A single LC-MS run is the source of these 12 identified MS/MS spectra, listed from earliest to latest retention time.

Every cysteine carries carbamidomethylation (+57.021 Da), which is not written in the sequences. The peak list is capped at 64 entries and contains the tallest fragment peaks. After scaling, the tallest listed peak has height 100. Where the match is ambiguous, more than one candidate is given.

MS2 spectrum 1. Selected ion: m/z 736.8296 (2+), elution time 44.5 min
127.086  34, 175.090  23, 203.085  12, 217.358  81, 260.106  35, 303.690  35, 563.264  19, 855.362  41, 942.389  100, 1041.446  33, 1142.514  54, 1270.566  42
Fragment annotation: 175.090 -> a2, 203.085 -> b2, 260.106 -> b3, 563.264 -> y5, 855.362 -> y7, 942.389 -> y8, 1142.514 -> y10, 1270.566 -> y12
Proposed peptide: AMGATVSYEGEAMR
Confidence in the match: 90%
Not ruled out: none close
Formula: C60H97N17O22S2
Explained intensity: 64%
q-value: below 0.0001
Neutral mass: 1471.645 Da
Residues the ladder does not order: A1-M2, T5-V6, Y8-E9, G10-R14

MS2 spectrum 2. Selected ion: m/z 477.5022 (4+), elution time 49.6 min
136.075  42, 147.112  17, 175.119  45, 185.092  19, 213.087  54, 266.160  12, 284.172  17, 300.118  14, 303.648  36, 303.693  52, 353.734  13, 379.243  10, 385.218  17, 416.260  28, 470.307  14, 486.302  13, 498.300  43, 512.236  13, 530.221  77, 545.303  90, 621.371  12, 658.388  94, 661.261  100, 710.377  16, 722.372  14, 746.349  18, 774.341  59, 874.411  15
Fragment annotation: 136.075 -> Y immonium, 147.112 -> y1, 266.160 -> b2, 284.172 -> y2, 379.243 -> b3, 416.260 -> b7 2+, 621.371 -> b5, 874.411 -> y7
Proposed peptide: HKLELLPDSPGCYIHK
Confidence in the match: 90%
Not ruled out: none close
Formula: C86H135N23O24S
Explained intensity: 16%
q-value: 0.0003
Neutral mass: 1905.980 Da
Residues the ladder does not order: H1-K2, E4-L5, L6-P7, D8-S9, P10-I14
Likely interfering peptide: EREDMIIEQIR, 3+, precursor 477.91. Ions: 175.119 -> y1, 530.221 -> b4, 545.303 -> y4, 658.388 -> y5, 661.261 -> b5, 774.341 -> b6

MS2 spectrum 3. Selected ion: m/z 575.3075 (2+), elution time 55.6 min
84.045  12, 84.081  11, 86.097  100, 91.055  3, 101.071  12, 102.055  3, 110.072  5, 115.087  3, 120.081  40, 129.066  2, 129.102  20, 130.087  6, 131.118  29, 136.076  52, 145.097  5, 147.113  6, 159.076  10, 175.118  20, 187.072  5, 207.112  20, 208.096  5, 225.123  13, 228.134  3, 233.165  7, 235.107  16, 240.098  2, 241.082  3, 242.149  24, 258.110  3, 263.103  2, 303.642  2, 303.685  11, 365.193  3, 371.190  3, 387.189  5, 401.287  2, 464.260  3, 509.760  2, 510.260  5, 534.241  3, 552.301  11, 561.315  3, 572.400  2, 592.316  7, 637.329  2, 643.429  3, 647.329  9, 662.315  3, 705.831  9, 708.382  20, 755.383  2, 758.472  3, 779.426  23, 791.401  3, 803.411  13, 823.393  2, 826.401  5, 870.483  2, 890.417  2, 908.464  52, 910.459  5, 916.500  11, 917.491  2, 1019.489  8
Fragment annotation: 84.045 -> E-H2O immonium, 86.097 -> L/I immonium, 101.071 -> Q immonium, 102.055 -> E immonium, 120.081 -> F immonium, 129.066 -> internal-AG, 175.118 -> y1, 225.123 -> b2-NH3, 228.134 -> internal-AGV, 240.098 -> internal-QE-H2O, 242.149 -> b2, 258.110 -> internal-QE, 371.190 -> b3, 509.760 -> y9-H2O 2+, 510.260 -> y9-NH3 2+, 552.301 -> y4, 708.382 -> y6, 779.426 -> y7, 908.464 -> y8, 1019.489 -> y9-NH3
Proposed peptide: LQEAGVMFVR
Confidence in the match: 99%
Not ruled out: none close
Formula: C51H84N14O14S
Explained intensity: 52%
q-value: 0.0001
Neutral mass: 1148.600 Da
Residues the ladder does not order: L1-Q2, G5-V6, M7-V9
Likely interfering peptide: VHGAVQYFDASGFQAK, 3+, precursor 575.62. Ions: 147.113 -> y1, 365.193 -> b4, 464.260 -> b5, 592.316 -> b6, 637.329 -> y6, 755.383 -> b7, 823.393 -> y8

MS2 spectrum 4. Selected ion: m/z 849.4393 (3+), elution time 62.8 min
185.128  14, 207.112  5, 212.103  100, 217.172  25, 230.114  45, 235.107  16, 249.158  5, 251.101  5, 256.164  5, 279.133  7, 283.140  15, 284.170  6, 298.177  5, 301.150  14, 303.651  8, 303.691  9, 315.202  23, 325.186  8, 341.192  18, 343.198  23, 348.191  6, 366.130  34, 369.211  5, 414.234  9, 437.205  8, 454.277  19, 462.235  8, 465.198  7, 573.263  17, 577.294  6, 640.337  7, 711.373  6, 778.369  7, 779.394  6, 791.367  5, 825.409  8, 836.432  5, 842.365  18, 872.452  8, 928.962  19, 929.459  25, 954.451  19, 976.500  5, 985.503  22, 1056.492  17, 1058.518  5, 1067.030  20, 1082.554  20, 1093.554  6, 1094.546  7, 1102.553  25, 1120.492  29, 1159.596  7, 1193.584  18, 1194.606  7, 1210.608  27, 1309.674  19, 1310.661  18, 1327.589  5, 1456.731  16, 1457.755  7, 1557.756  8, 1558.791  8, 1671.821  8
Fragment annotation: 185.128 -> internal-AI, 207.112 -> internal-AY-CO, 212.103 -> b3-H2O, 230.114 -> b3, 235.107 -> internal-AY, 256.164 -> internal-AIA, 284.170 -> y2, 315.202 -> a4, 325.186 -> b4-H2O, 341.192 -> y3, 343.198 -> b4, 348.191 -> internal-IAY, 414.234 -> b5, 454.277 -> y4, 462.235 -> internal-AYIN, 577.294 -> b6, 640.337 -> y6, 711.373 -> y7, 779.394 -> y14 2+, 825.409 -> y8, 836.432 -> y15 2+, 928.962 -> y17 2+, 929.459 -> y17 2+ iso1, 954.451 -> y9, 976.500 -> y18-H2O 2+, 985.503 -> y18 2+, 1058.518 -> y19-NH3 2+, 1067.030 -> y19 2+, 1082.554 -> y10, 1093.554 -> y20-H2O 2+, 1094.546 -> b21-H2O 2+, 1102.553 -> y20 2+, 1193.584 -> y11-NH3, 1194.606 -> y22 2+, 1210.608 -> y11, 1309.674 -> y12, 1456.731 -> y13, 1671.821 -> y15
Proposed peptide: ASAIAYINANTFVQKENAGEIGHK
Confidence in the match: 99%
Not ruled out: none close
Formula: C112H176N32O36
Explained intensity: 67%
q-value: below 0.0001
Neutral mass: 2545.296 Da
Residues the ladder does not order: A1-S2, N8-A9, G19-E20, H23-K24

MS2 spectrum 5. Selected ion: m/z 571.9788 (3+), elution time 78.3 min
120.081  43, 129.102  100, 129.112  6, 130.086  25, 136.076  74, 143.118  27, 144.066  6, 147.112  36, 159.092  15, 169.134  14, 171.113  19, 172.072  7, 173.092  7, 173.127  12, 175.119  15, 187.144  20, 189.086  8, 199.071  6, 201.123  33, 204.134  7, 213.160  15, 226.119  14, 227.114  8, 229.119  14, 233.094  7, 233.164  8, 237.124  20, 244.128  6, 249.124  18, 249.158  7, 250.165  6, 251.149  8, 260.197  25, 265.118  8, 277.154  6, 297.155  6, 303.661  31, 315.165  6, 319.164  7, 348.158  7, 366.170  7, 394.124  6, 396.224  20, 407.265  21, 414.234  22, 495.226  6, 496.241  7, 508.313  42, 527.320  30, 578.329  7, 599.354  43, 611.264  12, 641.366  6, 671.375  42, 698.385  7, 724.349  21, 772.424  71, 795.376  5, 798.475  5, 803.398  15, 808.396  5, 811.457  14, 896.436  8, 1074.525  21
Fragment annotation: 120.081 -> F immonium, 129.102 -> y1-H2O, 130.086 -> y1-NH3, 136.076 -> Y immonium, 143.118 -> internal-IG-CO, 147.112 -> y1, 171.113 -> internal-IG, 172.072 -> internal-GGG, 204.134 -> y3 2+, 213.160 -> internal-VL, 233.094 -> internal-MT, 237.124 -> internal-TY-CO, 244.128 -> internal-DK, 249.124 -> internal-TF, 260.197 -> y2, 265.118 -> internal-TY, 297.155 -> b3-H2O, 315.165 -> b3, 396.224 -> b4-H2O, 407.265 -> y3, 414.234 -> b4, 508.313 -> y4, 527.320 -> b5, 671.375 -> y5, 772.424 -> y6, 811.457 -> b9, 1074.525 -> y10
Proposed peptide: ADKVLIGGGMTYTFLK
Confidence in the match: 99%
Not ruled out: none close
Formula: C79H128N18O22S
Explained intensity: 63%
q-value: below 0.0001
Neutral mass: 1712.915 Da
Residues the ladder does not order: A1-K3

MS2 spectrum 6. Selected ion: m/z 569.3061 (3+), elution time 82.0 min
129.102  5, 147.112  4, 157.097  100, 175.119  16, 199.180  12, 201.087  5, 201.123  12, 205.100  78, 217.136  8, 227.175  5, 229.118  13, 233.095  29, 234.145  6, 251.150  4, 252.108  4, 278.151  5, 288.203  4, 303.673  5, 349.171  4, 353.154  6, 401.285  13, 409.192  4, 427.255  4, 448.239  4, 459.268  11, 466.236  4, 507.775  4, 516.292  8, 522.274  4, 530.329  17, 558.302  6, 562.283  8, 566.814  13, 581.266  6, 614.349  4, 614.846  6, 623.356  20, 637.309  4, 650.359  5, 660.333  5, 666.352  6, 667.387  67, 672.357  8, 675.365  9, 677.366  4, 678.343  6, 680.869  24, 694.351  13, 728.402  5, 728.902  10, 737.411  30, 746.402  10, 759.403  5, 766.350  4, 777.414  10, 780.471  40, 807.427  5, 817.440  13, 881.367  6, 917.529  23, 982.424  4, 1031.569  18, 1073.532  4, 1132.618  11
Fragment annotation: 175.119 -> y1, 199.180 -> internal-LL-CO, 201.123 -> internal-LD-CO, 205.100 -> a2, 227.175 -> internal-LL, 229.118 -> internal-LD, 233.095 -> b2, 251.150 -> internal-HI, 252.108 -> internal-NH, 288.203 -> y2, 353.154 -> internal-TNH, 401.285 -> y3, 459.268 -> y7 2+, 466.236 -> internal-LTNH, 507.775 -> y8-NH3 2+, 516.292 -> y8 2+, 530.329 -> y4, 558.302 -> y9-NH3 2+, 566.814 -> y9 2+, 614.349 -> y10-H2O 2+, 614.846 -> y10-NH3 2+, 623.356 -> y10 2+, 650.359 -> y5-NH3, 667.387 -> y5, 672.357 -> y11-NH3 2+, 680.869 -> y11 2+, 728.402 -> y12-H2O 2+, 728.902 -> y12-NH3 2+, 737.411 -> y12 2+, 780.471 -> y6, 917.529 -> y7, 1031.569 -> y8, 1132.618 -> y9
Proposed peptide: TMLDLTNHIHELLR
Confidence in the match: 99%
Not ruled out: none close
Formula: C74H124N22O22S
Explained intensity: 65%
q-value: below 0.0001
Neutral mass: 1704.896 Da
Residues the ladder does not order: T1-M2
Likely interfering peptide: TKEFATVLAALNVDSK, 3+, precursor 569.65. Ions: 147.112 -> y1, 234.145 -> y2, 349.171 -> y3, 448.239 -> y4, 562.283 -> y5, 675.365 -> y6, 678.343 -> b6, 746.402 -> y7, 777.414 -> b7, 817.440 -> y8

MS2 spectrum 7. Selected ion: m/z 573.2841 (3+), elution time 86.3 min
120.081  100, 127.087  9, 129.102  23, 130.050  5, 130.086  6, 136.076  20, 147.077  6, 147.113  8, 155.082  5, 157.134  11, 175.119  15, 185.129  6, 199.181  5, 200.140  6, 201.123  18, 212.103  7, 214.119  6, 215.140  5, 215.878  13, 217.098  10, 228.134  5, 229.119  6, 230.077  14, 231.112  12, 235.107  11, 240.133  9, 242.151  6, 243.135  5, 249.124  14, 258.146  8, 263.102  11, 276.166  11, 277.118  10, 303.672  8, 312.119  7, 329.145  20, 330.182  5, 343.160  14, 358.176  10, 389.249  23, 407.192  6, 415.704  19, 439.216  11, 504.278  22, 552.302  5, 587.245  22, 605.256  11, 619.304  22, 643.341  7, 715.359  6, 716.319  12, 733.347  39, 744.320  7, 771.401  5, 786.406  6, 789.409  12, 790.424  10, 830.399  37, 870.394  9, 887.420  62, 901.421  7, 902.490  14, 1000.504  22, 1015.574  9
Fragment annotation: 120.081 -> F immonium, 127.087 -> internal-GP-CO, 155.082 -> internal-GP, 175.119 -> y1, 201.123 -> internal-DI-CO, 212.103 -> internal-PN, 214.119 -> internal-VN, 215.140 -> internal-IT, 229.119 -> internal-DI, 230.077 -> internal-ND, 249.124 -> a2, 276.166 -> y2, 277.118 -> b2, 329.145 -> internal-VND, 343.160 -> internal-NDI, 358.176 -> b3-H2O, 389.249 -> y3, 407.192 -> y7-NH3 2+, 415.704 -> y7 2+, 504.278 -> y4, 587.245 -> b5-H2O, 605.256 -> b5, 619.304 -> y5, 716.319 -> y6-NH3, 733.347 -> y6, 830.399 -> y7, 870.394 -> y8-NH3, 887.420 -> y8, 1000.504 -> y9
Proposed peptide: EFVNDILGPNDDITR
Confidence in the match: 99%
Not ruled out: none close
Formula: C74H116N20O27
Explained intensity: 65%
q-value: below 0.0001
Neutral mass: 1716.830 Da
Residues the ladder does not order: E1-F2, V3-D5

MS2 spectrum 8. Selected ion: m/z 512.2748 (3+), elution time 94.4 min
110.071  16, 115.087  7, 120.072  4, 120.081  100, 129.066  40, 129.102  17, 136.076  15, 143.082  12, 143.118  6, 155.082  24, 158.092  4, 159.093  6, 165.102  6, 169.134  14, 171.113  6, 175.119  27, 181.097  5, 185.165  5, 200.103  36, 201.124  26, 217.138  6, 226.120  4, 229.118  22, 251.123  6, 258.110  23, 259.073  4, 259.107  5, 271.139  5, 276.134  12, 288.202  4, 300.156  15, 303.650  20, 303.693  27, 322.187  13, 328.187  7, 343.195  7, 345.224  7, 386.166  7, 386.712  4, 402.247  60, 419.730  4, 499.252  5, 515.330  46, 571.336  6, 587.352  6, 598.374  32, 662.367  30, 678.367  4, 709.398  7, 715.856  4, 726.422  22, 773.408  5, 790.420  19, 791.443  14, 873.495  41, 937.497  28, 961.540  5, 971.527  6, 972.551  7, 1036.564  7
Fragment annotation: 115.087 -> internal-AA-CO, 120.081 -> F immonium, 129.066 -> b2, 143.082 -> internal-AA, 143.118 -> internal-LG-CO, 158.092 -> y1-NH3, 171.113 -> internal-LG, 175.119 -> y1, 200.103 -> b3, 201.124 -> internal-DI-CO, 229.118 -> internal-DI, 258.110 -> internal-AAD, 271.139 -> b4, 276.134 -> internal-FQ, 288.202 -> y2, 300.156 -> internal-ADI, 328.187 -> internal-DIV, 345.224 -> y3, 386.166 -> b5, 402.247 -> y4, 499.252 -> b6, 515.330 -> y5, 662.367 -> y6, 726.422 -> y7-CH4SO, 773.408 -> y7-NH3, 790.420 -> y7, 873.495 -> y8-CH4SO, 937.497 -> y8, 1036.564 -> y9
Proposed peptide: GAAADIVFQM[+15.9949]LGGIR
Confidence in the match: 99%
Not ruled out: none close
Formula: C67H111N19O20S
Explained intensity: 67%
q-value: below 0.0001
Neutral mass: 1533.803 Da
Residues the ladder does not order: G1-A2

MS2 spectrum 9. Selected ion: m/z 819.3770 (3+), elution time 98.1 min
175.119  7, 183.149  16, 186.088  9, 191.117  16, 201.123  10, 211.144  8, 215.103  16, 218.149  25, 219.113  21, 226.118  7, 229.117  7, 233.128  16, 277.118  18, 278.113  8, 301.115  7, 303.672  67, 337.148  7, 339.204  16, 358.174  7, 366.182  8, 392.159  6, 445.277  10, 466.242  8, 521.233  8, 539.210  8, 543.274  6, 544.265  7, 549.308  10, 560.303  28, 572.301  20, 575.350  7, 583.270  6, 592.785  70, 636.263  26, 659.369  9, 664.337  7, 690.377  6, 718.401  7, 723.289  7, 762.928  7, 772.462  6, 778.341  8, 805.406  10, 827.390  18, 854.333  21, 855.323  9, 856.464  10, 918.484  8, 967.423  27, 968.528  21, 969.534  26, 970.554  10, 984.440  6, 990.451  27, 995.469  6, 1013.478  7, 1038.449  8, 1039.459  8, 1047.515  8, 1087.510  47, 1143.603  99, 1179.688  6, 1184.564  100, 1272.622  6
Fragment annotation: 201.123 -> y2-NH3, 215.103 -> b2, 218.149 -> y2, 358.174 -> internal-PPY, 539.210 -> internal-PYYD, 544.265 -> y9 2+, 549.308 -> y5, 592.785 -> y10 2+, 636.263 -> internal-PPYYD, 664.337 -> y6, 827.390 -> y7, 990.451 -> y8, 1087.510 -> y9, 1184.564 -> y10
Proposed peptide: VDSAMYNNYTIPPYYDSMIAK
Confidence in the match: 90%
Not ruled out: none close
Formula: C111H162N24O35S2
Explained intensity: 36%
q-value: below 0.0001
Neutral mass: 2455.109 Da
Residues the ladder does not order: V1-D2, S3-I11, S17-I19, A20-K21

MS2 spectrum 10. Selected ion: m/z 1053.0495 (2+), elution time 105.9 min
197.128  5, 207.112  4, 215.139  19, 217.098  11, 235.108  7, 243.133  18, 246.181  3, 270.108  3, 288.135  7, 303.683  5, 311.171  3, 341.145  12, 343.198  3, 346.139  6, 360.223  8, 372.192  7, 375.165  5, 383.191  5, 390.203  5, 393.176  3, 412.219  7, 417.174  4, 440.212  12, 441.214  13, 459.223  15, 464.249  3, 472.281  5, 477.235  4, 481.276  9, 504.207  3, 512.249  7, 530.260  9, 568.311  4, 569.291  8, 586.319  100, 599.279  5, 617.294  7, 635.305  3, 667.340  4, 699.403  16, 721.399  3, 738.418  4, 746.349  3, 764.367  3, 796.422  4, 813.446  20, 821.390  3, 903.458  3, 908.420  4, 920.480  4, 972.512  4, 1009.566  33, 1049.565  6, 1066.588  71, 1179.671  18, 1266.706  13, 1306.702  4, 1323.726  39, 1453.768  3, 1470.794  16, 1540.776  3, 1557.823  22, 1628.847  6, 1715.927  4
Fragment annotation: 197.128 -> internal-PV, 207.112 -> internal-FS-CO, 215.139 -> a2, 217.098 -> internal-FS-H2O, 235.108 -> internal-FS, 243.133 -> b2, 246.181 -> y2, 311.171 -> internal-PVN, 341.145 -> internal-PEN, 343.198 -> y3-NH3, 360.223 -> y3, 372.192 -> b3-H2O, 390.203 -> b3, 393.176 -> internal-FSAS, 440.212 -> internal-PENV, 459.223 -> b4-H2O, 477.235 -> b4, 530.260 -> b5-H2O, 568.311 -> y5-H2O, 569.291 -> y5-NH3, 586.319 -> y5, 617.294 -> b6-H2O, 635.305 -> b6, 699.403 -> y6, 764.367 -> b7-H2O, 796.422 -> y7-NH3, 813.446 -> y7, 908.420 -> b9-H2O, 1009.566 -> y9, 1049.565 -> y10-NH3, 1066.588 -> y10, 1179.671 -> y11, 1266.706 -> y12, 1306.702 -> y13-NH3, 1323.726 -> y13, 1453.768 -> y14-NH3, 1470.794 -> y14, 1557.823 -> y15
Proposed peptide: EIFSASFGSLGPVNLPENVK
Confidence in the match: 99%
Not ruled out: none close
Formula: C96H149N23O30
Explained intensity: 81%
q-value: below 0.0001
Neutral mass: 2104.084 Da
Residues the ladder does not order: E1-I2, P12-V13, P16-E17, V19-K20

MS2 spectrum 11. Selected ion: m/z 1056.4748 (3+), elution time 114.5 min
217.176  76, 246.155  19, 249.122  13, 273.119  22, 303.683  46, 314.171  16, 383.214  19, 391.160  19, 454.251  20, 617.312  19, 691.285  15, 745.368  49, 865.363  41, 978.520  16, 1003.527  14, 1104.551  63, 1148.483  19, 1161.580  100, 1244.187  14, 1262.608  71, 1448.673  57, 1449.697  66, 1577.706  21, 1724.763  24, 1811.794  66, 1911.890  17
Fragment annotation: 246.155 -> y2, 273.119 -> b3, 314.171 -> internal-LEA, 383.214 -> y3, 454.251 -> y4, 617.312 -> y5, 745.368 -> y6, 1104.551 -> y9, 1161.580 -> y10, 1262.608 -> y11, 1448.673 -> y13, 1577.706 -> y14, 1724.763 -> y15, 1811.794 -> y16
Proposed peptide: TNGYDFDLEAMVSFEGETGPYVQYAHAR
Confidence in the match: 90%
Not ruled out: none close
Formula: C141H199N35O47S
Explained intensity: 61%
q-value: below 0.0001
Neutral mass: 3166.403 Da
Residues the ladder does not order: T1-G3, Y4-V12, G16-E17, P20-V22, A27-R28

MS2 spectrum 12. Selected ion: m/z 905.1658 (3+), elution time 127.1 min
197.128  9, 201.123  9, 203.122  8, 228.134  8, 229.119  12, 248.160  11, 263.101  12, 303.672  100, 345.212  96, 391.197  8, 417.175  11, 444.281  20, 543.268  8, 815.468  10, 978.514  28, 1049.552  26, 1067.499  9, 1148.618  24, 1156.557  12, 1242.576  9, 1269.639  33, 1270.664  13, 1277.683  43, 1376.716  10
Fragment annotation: 248.160 -> y2, 345.212 -> y3, 444.281 -> y4, 543.268 -> b9 2+, 1067.499 -> b9-H2O, 1156.557 -> b10, 1269.639 -> b11
Proposed peptide: IKAYHDLEDALKDIDAVLFVVPTK
Confidence in the match: 90%
Not ruled out: none close
Formula: C126H201N29O37
Explained intensity: 36%
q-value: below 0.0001
Neutral mass: 2712.476 Da
Residues the ladder does not order: I1-D9, K12-V20, T23-K24

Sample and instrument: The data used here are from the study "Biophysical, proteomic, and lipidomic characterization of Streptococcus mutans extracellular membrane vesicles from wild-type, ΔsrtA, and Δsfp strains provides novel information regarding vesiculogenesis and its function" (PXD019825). The biological material was derived from Streptococcus mutans serotype C. Experimental condition: material: cytoplasmic membrane; medium: Terleckyj defined medium; genotype: wild type. Digest: trypsin. Measurements were performed with Q Exactive HF as the instrument.